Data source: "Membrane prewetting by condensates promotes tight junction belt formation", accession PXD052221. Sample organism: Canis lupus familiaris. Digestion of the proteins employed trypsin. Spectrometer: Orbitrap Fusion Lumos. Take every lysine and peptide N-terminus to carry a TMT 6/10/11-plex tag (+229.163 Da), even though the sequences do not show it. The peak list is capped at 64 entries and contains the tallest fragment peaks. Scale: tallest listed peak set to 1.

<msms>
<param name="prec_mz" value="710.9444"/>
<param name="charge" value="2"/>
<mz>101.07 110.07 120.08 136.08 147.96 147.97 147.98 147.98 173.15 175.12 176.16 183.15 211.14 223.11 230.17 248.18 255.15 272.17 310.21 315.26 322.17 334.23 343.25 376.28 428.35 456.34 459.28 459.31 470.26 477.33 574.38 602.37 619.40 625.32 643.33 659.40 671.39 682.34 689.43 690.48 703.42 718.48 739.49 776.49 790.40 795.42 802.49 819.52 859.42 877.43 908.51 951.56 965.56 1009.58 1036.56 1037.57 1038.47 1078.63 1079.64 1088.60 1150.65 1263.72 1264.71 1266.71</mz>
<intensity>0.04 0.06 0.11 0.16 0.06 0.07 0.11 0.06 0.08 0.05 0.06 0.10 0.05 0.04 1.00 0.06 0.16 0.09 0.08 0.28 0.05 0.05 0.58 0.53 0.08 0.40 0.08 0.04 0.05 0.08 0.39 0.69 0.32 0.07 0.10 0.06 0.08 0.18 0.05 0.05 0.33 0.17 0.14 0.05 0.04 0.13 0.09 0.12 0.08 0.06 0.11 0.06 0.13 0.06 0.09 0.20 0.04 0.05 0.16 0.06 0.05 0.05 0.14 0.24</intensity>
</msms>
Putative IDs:
- LIYVTPEK (95%)
Monoisotopic mass: 1419.8743 Da; Precursor error: -0.0 ppm; Explained intensity: 53%; Bonds covered: 6 of 7; Precursor neutral mass: 1419.874 Da
Labelled peaks:
376.28 y1 +K
602.37 y3 +PE
703.42 y4 +T
802.49 y5 +V
965.56 y6 +Y
1078.63 y7 +I
343.25 b1 +L
456.34 b2 +I
619.40 b3 +Y
718.48 b4 +V
819.52 b5 +T
315.26 a1
428.35 a2
690.48 a4
136.08 immonium Y
230.17 tag ion